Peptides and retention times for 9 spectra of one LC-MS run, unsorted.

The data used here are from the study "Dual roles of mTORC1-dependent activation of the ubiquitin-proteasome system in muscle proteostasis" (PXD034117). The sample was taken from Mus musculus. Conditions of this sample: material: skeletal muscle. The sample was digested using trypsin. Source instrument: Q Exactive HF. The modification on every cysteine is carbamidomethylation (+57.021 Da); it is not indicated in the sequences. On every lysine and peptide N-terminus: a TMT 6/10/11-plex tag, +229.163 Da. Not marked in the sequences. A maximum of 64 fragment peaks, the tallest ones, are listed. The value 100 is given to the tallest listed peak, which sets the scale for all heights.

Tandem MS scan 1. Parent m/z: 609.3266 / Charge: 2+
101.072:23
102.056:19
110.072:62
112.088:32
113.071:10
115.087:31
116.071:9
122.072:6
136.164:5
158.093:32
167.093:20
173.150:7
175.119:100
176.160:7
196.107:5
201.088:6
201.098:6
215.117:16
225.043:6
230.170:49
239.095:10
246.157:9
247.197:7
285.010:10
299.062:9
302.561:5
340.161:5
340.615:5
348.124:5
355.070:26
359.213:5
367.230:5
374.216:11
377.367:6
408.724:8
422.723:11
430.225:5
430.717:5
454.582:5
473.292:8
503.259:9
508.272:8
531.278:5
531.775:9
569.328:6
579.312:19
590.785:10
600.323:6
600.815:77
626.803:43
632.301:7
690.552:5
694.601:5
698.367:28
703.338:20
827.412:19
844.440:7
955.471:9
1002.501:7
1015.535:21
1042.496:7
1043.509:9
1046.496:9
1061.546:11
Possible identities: {"ERAEEQAR": "99%"}
Explained peaks: 101.072 Q immonium | 102.056 E immonium | 112.088 R-NH3 immonium | 158.093 y1-NH3 | 175.119 y1 | 230.170 whole tag | 246.157 y2 | 359.213 b1 | 374.216 y3 | 422.723 b5(2+) | 430.225 y7(2+) | 503.259 y4 | 569.328 b3-NH3 | 600.323 precursor-H2O(2+) | 600.815 precursor-NH3(2+) | 632.301 y5 | 698.367 b4-NH3 | 703.338 y6 | 827.412 b5-NH3 | 844.440 b5 | 955.471 b6-NH3
RT (min): 10.8

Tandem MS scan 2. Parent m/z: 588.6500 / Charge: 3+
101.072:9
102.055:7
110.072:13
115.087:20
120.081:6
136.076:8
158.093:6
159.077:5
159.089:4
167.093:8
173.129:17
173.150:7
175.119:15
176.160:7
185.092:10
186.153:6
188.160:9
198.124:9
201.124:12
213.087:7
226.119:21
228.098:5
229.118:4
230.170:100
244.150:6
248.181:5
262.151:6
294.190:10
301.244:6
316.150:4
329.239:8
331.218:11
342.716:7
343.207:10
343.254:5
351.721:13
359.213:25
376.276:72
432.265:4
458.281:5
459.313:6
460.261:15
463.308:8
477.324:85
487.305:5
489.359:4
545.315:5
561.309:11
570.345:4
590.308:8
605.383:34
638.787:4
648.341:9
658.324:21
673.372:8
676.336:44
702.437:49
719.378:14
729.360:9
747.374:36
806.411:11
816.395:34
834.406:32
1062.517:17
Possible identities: {"ETESASLDPQTK": "90%"}
Explained peaks: 101.072 Q immonium | 102.055 E immonium | 159.077 internal SA | 173.129 internal SL-CO | 185.092 internal DP-CO | 198.124 internal PQ-CO | 201.124 internal SL | 213.087 internal DP | 226.119 internal PQ | 229.118 internal LD | 230.170 whole tag | 294.190 y3-H2O(2+) | 316.150 internal SLD | 331.218 a1 | 342.716 y4-H2O(2+) | 343.207 y4-NH3(2+) | 351.721 y4(2+) | 359.213 b1 | 376.276 y1 | 432.265 a2 | 459.313 y2-H2O | 460.261 b2 | 477.324 y2 | 561.309 a3 | 605.383 y3 | 648.341 a4 | 658.324 b4-H2O | 676.336 b4 | 702.437 y4 | 719.378 a5 | 729.360 b5-H2O | 747.374 b5 | 806.411 a6 | 816.395 b6-H2O | 834.406 b6 | 1062.517 b8
RT (min): 33.2

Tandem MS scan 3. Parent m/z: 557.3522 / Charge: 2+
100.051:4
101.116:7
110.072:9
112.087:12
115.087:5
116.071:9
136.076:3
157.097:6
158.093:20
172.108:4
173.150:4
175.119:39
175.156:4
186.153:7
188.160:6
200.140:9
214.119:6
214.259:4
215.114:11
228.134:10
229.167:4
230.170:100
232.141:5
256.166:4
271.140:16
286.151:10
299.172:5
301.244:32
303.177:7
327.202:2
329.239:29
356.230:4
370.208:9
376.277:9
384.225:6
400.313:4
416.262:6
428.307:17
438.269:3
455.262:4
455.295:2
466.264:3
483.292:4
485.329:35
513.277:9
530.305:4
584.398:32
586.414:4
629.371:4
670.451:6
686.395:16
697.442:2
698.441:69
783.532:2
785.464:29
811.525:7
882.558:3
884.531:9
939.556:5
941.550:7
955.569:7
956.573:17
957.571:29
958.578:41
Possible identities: {"VVGVNIAGR": "99%"}
Explained peaks: 112.087 R-NH3 immonium | 157.097 internal VG | 158.093 y1-NH3 | 175.119 y1 | 200.140 internal NI-CO | 214.119 internal VN | 215.114 y2-NH3 | 228.134 internal NI | 230.170 whole tag | 232.141 y2 | 256.166 internal VGV | 271.140 internal GVN | 286.151 y3-NH3 | 299.172 internal NIA | 301.244 a1 | 303.177 y3 | 327.202 internal VNI | 329.239 b1 | 370.208 internal VGVN | 384.225 internal GVNI | 400.313 a2 | 416.262 y4 | 428.307 b2 | 485.329 b3 | 513.277 y5-NH3 | 530.305 y5 | 584.398 b4 | 629.371 y6 | 686.395 y7 | 698.441 b5 | 783.532 a6 | 785.464 y8 | 811.525 b6 | 882.558 b7
RT (min): 40.9

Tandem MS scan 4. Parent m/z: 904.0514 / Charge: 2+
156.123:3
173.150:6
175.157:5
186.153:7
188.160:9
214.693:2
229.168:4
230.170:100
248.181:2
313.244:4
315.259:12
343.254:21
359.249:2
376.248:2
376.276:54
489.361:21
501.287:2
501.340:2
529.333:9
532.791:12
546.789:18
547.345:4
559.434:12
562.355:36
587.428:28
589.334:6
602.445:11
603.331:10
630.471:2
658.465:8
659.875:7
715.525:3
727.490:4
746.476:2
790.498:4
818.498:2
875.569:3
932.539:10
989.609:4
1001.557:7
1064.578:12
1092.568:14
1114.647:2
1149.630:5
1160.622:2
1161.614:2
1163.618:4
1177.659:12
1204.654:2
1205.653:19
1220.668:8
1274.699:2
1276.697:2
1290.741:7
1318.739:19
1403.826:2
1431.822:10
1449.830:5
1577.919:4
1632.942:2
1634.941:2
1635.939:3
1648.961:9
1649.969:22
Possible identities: {"KACNCLLLK": "99%"}
Explained peaks: 230.170 whole tag | 359.249 y1-NH3 | 376.276 y1 | 489.361 y2 | 546.789 b5(2+) | 559.434 a1 | 587.428 b1 | 602.445 y3 | 603.331 b6(2+) | 630.471 a2 | 658.465 b2 | 659.875 b7(2+) | 715.525 y4 | 790.498 a3 | 818.498 b3 | 932.539 b4 | 989.609 y6 | 1064.578 a5 | 1092.568 b5 | 1149.630 y7 | 1177.659 a6 | 1205.653 b6 | 1220.668 y8 | 1290.741 a7 | 1318.739 b7 | 1403.826 a8 | 1431.822 b8
RT (min): 45.3

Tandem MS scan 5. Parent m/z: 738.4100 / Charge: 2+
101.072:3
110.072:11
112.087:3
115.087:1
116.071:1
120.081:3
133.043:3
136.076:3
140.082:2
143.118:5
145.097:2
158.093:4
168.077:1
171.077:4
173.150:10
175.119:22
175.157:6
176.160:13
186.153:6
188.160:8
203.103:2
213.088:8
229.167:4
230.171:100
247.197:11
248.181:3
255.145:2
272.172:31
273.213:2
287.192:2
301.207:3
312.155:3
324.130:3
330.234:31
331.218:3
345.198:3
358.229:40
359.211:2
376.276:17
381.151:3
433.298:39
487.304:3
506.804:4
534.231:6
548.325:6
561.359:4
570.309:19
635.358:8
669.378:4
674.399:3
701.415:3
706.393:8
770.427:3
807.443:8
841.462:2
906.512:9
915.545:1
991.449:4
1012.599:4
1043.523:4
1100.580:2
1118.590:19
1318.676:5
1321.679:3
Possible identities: {"QPDVTASDGK": "99%"}
Explained peaks: 101.072 Q immonium | 230.171 whole tag | 312.155 internal PDV | 330.234 a1 | 358.229 b1 | 376.276 y1 | 433.298 y2 | 548.325 y3 | 570.309 b3 | 635.358 y4 | 669.378 b4 | 706.393 y5 | 770.427 b5 | 807.443 y6 | 841.462 b6 | 906.512 y7 | 1043.523 b8 | 1100.580 y9-H2O | 1118.590 y9
RT (min): 26.4

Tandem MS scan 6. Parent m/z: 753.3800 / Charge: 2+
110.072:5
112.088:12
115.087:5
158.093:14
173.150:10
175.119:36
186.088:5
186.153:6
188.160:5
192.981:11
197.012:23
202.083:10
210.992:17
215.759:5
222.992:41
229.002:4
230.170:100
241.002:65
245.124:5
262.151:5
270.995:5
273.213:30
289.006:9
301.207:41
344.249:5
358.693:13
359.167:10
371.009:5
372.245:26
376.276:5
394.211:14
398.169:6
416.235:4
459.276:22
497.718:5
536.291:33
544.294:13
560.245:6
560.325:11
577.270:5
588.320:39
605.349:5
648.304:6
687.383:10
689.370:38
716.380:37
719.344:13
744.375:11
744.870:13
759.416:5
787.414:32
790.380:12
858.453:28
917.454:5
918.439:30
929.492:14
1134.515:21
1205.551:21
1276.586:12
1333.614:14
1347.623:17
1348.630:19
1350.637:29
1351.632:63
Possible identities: {"AASEQAAANSNSR": "99%"}
Explained peaks: 112.088 R-NH3 immonium | 158.093 y1-NH3 | 175.119 y1 | 186.088 internal AN | 202.083 internal NS | 230.170 whole tag | 245.124 y2-NH3 | 262.151 y2 | 273.213 a1 | 301.207 b1 | 344.249 a2 | 359.167 y3-NH3 | 372.245 b2 | 459.276 b3 | 560.245 y5-NH3 | 560.325 a4 | 577.270 y5 | 588.320 b4 | 648.304 y6 | 716.380 b5 | 719.344 y7 | 744.375 precursor-H2O(2+) | 744.870 precursor-NH3(2+) | 759.416 a6 | 787.414 b6 | 790.380 y8 | 858.453 b7 | 918.439 y9 | 929.492 b8 | 1134.515 y11 | 1205.551 y12
RT (min): 18.7

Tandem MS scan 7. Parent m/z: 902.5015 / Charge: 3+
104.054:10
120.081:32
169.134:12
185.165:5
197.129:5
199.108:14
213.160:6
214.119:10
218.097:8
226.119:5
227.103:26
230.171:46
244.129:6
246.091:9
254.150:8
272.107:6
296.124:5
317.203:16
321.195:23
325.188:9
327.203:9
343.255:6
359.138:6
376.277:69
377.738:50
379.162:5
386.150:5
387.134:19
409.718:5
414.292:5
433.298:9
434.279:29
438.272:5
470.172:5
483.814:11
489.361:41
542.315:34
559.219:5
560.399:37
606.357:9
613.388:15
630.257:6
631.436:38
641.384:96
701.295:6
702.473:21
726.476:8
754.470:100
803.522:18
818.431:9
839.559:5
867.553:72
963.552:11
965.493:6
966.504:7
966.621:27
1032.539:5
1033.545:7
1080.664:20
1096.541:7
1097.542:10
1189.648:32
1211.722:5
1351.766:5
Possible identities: {"SPQVILVNMASFPECTAAAIK": "99%"}
Explained peaks: 104.054 M immonium | 120.081 F immonium | 185.165 internal VI-CO | 199.108 internal PE-CO | 213.160 internal VI | 214.119 internal VN | 218.097 internal NM-CO | 226.119 internal PQ | 227.103 internal PE | 230.171 whole tag | 244.129 internal TAA | 246.091 internal NM | 317.203 b1 | 325.188 internal PQV | 327.203 internal LVN | 376.277 y1 | 387.134 internal PEC | 438.272 internal PQVI | 489.361 y2 | 542.315 b3 | 559.219 internal PECTA | 560.399 y3 | 613.388 a4 | 630.257 internal PECTAA | 631.436 y4 | 641.384 b4 | 702.473 y5 | 726.476 a5 | 754.470 b5 | 803.522 y6 | 839.559 a6 | 867.553 b6 | 963.552 y7 | 966.621 b7 | 1080.664 b8 | 1189.648 y9 | 1351.766 b11-H2O
RT (min): 90.1

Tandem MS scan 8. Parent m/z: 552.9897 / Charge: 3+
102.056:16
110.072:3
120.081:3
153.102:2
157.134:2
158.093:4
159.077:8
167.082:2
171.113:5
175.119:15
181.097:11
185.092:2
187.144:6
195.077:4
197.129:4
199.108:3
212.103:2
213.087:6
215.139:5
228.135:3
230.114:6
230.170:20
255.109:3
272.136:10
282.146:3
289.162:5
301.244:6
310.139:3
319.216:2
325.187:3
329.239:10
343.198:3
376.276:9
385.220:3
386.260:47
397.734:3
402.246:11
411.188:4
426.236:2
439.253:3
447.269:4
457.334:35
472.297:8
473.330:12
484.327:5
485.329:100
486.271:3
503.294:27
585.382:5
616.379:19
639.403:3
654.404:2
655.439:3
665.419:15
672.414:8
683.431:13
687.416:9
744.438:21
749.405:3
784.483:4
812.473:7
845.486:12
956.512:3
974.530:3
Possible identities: {"VGVPTETGALTLNR": "99%"}
Explained peaks: 102.056 E immonium | 158.093 y1-NH3 | 159.077 internal TG | 171.113 internal PT-CO | 175.119 y1 | 181.097 internal PT-H2O | 187.144 internal LT-CO | 197.129 internal VP | 199.108 internal PT | 212.103 internal TGA-H2O | 215.139 internal LT | 228.135 internal LN | 230.114 internal TGA | 230.170 whole tag | 272.136 y2-NH3 | 289.162 y2 | 301.244 a1 | 329.239 b1 | 343.198 internal TGAL | 385.220 y3-NH3 | 386.260 b2 | 402.246 y3 | 457.334 a3 | 485.329 b3 | 486.271 y4-NH3 | 503.294 y4 | 616.379 y5 | 655.439 a5 | 665.419 b5-H2O | 683.431 b5 | 687.416 y6 | 744.438 y7 | 784.483 a6 | 812.473 b6 | 845.486 y8 | 956.512 y9-H2O | 974.530 y9
RT (min): 54.9

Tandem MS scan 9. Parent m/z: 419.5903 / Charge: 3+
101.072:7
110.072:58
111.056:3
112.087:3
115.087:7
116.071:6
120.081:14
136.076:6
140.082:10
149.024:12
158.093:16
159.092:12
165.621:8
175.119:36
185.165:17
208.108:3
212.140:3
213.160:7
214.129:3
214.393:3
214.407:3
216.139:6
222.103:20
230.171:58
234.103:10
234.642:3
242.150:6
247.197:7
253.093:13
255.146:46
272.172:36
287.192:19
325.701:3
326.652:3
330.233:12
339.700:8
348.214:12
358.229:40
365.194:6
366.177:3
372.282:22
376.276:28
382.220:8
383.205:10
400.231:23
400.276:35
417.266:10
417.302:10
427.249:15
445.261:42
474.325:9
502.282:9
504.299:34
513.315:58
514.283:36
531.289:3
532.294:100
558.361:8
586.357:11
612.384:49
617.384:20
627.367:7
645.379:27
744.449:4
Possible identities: {"QSSIVIQPR": "99%"}
Explained peaks: 101.072 Q immonium | 112.087 R-NH3 immonium | 158.093 y1-NH3 | 175.119 y1 | 185.165 internal IV-CO | 213.160 internal IV | 230.171 whole tag | 242.150 internal IQ | 255.146 y2-NH3 | 272.172 y2 | 330.233 a1 | 358.229 b1 | 382.220 y3-H2O | 383.205 y3-NH3 | 400.231 y3 | 417.266 a2 | 427.249 b2-H2O | 445.261 b2 | 504.299 a3 | 513.315 y4 | 514.283 b3-H2O | 532.294 b3 | 612.384 y5 | 617.384 a4 | 627.367 b4-H2O | 645.379 b4 | 744.449 b5
RT (min): 34.0